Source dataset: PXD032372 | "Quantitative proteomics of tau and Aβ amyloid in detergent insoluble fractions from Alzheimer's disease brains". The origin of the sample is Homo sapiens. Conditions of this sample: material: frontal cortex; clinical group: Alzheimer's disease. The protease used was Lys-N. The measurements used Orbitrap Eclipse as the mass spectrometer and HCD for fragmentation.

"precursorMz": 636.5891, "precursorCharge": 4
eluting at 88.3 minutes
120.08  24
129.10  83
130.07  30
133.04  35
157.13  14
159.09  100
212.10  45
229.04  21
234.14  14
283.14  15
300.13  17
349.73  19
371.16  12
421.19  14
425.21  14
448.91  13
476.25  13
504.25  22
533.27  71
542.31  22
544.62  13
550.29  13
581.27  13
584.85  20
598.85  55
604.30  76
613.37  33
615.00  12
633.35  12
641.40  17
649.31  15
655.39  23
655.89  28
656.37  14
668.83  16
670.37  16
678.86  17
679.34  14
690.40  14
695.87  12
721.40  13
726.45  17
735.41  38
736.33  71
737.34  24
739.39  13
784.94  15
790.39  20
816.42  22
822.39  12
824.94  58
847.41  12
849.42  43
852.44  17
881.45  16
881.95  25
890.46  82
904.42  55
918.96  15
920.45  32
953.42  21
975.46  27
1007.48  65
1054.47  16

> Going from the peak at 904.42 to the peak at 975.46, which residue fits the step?
Spacing 71.04 -> alanine (A), residue mass 71.04.

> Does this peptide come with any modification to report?
Reportable modification: yes; carbamidomethylation on C13.

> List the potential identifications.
{"KLLGEEKVDAILC(+57.02)VAGGWAGGNAKS": "99%"}

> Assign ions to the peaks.
imm. C(cam) at 133.04, imm. W at 159.09, y2 at 234.14, int(AGGN) at 300.13, y5 at 476.25, y6 at 533.27, b10++ at 542.31, b11++ at 598.85, y7 at 604.30, b12++ at 655.39, b12++ iso1 at 655.89, b6 at 670.37, b13++ at 735.41, b14++ at 784.94, y8 at 790.39, y9 at 847.41, y10 at 904.42, y11 at 975.46

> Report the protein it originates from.
Dihydropteridine reductase (QDPR, P09417), residues 73 to 97.

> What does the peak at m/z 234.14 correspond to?
Identity of m/z 234.14: y2 - the last 2 residues (KS), charge 1+.

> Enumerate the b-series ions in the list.
b6, b10, b11, b12, b13 and b14.